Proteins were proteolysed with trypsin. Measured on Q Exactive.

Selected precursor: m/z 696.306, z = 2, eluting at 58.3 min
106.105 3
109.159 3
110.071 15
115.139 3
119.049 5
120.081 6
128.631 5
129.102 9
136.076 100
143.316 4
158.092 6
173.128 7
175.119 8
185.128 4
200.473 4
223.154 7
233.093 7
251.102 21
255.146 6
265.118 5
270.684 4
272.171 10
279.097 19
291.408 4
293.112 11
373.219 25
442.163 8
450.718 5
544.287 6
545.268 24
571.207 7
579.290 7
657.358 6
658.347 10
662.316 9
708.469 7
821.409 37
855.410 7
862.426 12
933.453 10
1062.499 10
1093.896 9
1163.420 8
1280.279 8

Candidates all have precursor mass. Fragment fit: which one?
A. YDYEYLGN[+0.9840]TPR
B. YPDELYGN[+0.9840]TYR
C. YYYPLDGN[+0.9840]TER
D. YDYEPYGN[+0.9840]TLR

Result: A, YDYEYLGN[+0.9840]TPR.

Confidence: confident
Peak identities:
  175.119 y1
  272.171 y2
  373.219 y3
  545.268 y5
  658.347 y6
  821.409 y7
  279.097 b2
  442.163 b3
  571.207 b4
  158.092 y1-NH3
  255.146 y2-NH3
  251.102 a2
  265.118 YE-CO internal
  293.112 YE internal
  136.076 Imm-Y